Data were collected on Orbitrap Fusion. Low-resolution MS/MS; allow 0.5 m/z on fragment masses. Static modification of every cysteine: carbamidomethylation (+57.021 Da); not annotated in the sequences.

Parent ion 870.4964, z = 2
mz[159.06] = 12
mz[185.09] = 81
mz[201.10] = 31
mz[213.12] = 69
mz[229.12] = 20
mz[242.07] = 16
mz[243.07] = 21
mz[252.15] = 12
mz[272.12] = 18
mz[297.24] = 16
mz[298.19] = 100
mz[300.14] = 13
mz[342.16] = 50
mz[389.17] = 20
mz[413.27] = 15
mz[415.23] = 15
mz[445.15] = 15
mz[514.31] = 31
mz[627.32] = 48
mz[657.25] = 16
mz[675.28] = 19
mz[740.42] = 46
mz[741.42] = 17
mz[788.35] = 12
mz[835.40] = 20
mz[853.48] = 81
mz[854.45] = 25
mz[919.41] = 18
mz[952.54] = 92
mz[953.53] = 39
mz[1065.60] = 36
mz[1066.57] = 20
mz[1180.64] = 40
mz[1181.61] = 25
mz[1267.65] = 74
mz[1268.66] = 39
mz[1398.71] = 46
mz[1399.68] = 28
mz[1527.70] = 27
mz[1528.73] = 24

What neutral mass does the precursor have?
The value is 1738.978 Da, the product of (m/z − 1.00728) and 2.

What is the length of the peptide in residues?
15 residues in total.

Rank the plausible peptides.
VLEMSDIVLLITDIR[Label:13C(6)15N(4)] - 99%

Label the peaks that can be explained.
y2 298.19; y3 413.27; y4 514.31; y5 627.32; y6 740.42; y7 853.48; y8 952.54; y9 1065.60; y10 1180.64; y11 1267.65; y12 1398.71; y13 1527.70; b2 213.12; b3 342.16; b6 675.28; b7 788.35; y7-H2O 835.40; b6-H2O 657.25; a4 445.15; y1 or a2 185.09; y6 isotope 741.42; y7 isotope 854.45; y8 isotope 953.53; y9 isotope 1066.57; y10 isotope 1181.61; y11 isotope 1268.66; y12 isotope 1399.68; y13 isotope 1528.73

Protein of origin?
Guanine nucleotide-binding protein-like 1 (GNL1, P36915), residues 184 to 198.